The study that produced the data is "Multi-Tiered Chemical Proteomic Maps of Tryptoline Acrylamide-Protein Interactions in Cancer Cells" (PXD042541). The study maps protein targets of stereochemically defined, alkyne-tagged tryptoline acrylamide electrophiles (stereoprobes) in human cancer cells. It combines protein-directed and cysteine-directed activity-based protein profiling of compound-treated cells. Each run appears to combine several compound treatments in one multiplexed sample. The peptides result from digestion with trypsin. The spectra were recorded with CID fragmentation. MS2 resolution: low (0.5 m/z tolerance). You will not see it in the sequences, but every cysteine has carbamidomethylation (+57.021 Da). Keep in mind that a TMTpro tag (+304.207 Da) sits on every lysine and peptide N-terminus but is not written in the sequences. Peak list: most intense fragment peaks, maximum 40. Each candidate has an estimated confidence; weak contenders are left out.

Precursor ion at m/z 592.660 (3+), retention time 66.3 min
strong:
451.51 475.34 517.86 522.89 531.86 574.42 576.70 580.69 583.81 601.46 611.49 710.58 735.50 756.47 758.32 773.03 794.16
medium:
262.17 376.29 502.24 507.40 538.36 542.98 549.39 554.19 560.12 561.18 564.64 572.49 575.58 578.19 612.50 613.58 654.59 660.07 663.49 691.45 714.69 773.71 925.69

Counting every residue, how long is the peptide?
Length: 13 residues.

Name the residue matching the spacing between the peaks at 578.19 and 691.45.
Gap of 113.26 observed, consistent with residue mass 113.08 for leucine or isoleucine (L/I).

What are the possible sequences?
ESGLFSHLPLESR, 98%

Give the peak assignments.
262.17 [y2]; 601.46 [y5]; 578.19 [b3]; 691.45 [b4]; 925.69 [b6]; 531.86 [b7^2]; 758.32 [b11^2]; 522.89 [b7-H2O^2]

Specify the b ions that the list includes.
b3, b4, b6, b7 and b11.

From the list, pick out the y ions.
y2 and y5.